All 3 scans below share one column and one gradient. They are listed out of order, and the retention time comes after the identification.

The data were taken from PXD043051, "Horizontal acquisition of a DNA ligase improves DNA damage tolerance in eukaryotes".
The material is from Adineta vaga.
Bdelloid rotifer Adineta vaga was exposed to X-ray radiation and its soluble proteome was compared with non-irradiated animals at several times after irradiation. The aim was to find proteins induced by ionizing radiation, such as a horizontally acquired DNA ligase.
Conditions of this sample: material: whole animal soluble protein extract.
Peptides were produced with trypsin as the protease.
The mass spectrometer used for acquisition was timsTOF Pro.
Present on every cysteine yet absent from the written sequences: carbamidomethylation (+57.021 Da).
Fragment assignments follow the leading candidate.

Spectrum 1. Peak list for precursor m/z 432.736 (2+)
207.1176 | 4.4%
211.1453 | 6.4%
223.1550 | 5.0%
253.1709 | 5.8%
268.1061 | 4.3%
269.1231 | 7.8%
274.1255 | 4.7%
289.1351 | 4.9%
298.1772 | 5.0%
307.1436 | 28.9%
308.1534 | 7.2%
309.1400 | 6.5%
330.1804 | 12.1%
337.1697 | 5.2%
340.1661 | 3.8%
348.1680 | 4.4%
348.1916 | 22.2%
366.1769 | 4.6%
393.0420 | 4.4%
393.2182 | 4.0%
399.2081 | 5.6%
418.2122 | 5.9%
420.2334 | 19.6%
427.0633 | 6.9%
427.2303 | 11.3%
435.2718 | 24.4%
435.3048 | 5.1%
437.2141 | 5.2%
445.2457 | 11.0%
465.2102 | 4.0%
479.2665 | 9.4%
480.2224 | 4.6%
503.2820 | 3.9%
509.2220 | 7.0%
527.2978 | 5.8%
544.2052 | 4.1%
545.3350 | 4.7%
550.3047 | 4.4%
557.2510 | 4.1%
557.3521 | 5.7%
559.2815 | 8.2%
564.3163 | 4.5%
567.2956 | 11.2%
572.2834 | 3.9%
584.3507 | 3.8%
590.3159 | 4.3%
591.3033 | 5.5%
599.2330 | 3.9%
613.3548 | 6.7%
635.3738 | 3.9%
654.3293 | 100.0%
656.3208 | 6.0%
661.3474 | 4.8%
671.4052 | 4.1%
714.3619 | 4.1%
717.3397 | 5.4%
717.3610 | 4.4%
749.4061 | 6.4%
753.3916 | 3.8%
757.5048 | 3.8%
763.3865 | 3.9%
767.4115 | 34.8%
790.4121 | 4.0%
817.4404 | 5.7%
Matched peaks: y2 +CK (307.1436); y3 +I (420.2334); y4 +F (567.2956); y5 +S (654.3293); y6 +I (767.4115); b2 +PI (211.1453); b3 +S (298.1772); b4 +F (445.2457); y2-H2O (289.1351); y6-H2O (749.4061); b4-H2O (427.2303); int(ISF-H2O) (330.1804); int(ISF) (348.1916)
Possible identities: {"PISFICK": 0.98}
RT: 69.7 min

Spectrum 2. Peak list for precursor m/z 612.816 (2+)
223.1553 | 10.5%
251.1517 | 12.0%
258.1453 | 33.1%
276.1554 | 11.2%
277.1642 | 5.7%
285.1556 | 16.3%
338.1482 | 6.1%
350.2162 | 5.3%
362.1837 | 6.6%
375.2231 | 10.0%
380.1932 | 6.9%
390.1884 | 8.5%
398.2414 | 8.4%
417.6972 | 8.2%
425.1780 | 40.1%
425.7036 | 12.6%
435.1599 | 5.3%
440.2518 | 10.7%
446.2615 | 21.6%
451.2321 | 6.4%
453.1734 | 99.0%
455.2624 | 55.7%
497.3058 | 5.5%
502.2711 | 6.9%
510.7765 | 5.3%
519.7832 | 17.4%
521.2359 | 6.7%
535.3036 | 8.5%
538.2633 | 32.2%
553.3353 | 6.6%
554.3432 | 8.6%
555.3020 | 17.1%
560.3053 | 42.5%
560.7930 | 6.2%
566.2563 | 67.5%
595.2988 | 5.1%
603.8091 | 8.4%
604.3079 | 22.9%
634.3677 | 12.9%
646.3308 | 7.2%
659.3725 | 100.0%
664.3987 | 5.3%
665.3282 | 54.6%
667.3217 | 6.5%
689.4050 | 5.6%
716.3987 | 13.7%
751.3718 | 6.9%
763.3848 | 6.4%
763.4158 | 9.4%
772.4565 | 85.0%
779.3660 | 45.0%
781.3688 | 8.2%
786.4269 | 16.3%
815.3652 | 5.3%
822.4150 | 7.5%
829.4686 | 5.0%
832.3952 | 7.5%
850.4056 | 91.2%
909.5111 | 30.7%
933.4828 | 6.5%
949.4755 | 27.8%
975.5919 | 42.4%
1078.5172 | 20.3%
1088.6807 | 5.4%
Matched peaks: y2 +EK (276.1554); y3 +V (375.2231); y4 +A (446.2615); y5 +N (560.3053); y6 +V (659.3725); y7 +I (772.4565); y8 +H (909.5111); y8^2+ (455.2624); y9^2+ +E (519.7832); y10^2+ +A (555.3020); b4 (453.1734); b5 +I (566.2563); b6 +V (665.3282); b7 +N (779.3660); b7^2+ (390.1884); b8 +A (850.4056); b8^2+ (425.7036); b9 +V (949.4755); b10 +E (1078.5172); y2-H2O (258.1453); y9-H2O^2+ (510.7765); b4-H2O (435.1599); b8-H2O (832.3952); a4 (425.1780); a5 (538.2633); a7 (751.3718); a8 (822.4150); precursor-H2O^2+ (603.8091); precursor-NH3^2+ (604.3079); int(HI-CO) (223.1553); int(HI) (251.1517); int(VNA) (285.1556); int(AEH) (338.1482); int(HIV) (350.2162); int(EHI-H2O) (362.1837); int(EHI) (380.1932); int(IVNA) (398.2414); int(AEHI) (451.2321)
Possible identities: {"DAEHIVNAVEK": 0.99}
RT: 53.8 min

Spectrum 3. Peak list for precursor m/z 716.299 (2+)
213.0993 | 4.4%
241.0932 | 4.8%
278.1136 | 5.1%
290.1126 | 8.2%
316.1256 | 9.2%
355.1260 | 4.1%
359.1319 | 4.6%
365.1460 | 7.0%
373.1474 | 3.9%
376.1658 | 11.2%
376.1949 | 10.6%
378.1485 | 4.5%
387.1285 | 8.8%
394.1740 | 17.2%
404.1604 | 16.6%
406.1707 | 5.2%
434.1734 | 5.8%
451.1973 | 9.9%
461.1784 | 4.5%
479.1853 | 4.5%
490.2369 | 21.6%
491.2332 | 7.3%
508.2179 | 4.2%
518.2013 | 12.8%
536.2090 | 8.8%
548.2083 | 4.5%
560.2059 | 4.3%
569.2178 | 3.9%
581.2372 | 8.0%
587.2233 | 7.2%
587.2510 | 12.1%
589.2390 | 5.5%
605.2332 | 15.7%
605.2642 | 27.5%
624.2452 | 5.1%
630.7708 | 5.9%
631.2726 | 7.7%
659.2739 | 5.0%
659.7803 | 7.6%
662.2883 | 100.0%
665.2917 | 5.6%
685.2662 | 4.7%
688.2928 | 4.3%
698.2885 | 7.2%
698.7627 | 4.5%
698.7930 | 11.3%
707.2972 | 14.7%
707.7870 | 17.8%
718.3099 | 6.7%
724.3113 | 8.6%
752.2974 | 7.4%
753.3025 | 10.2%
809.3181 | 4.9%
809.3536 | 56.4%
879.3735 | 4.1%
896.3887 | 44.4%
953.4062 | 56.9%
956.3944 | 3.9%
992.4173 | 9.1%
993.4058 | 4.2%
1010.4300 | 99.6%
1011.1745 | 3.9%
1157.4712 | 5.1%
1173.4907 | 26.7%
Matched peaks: y3 +NSR (376.1949); y4 +N (490.2369); y5 +N[Deamidated] (605.2642); y6 +G (662.2883); y7 +F (809.3536); y8 +S (896.3887); y9 +G (953.4062); y10 +G (1010.4300); y11 +Y (1173.4907); y11^2+ (587.2510); y12^2+ +S (630.7708); y13^2+ +G (659.2739); b6 (479.1853); b7 +G (536.2090); y10-H2O (992.4173); y10-NH3 (993.4058); b4-H2O (241.0932); b5-H2O (404.1604); b6-H2O (461.1784); b7-H2O (518.2013); b8-H2O (605.2332); b9-H2O (752.2974); b10-H2O (809.3181); a6 (451.1973); a7 (508.2179); precursor-H2O^2+ (707.2972); precursor-NH3^2+ (707.7870); int(YGG) (278.1136); int(NNS) (316.1256); int(GGSY) (365.1460); y12^2+ iso1 (631.2726); y13^2+ iso1 (659.7803)
Possible identities: {"GGGSYGGSFGN[Deamidated]NNSR": 0.95}
RT: 18.4 min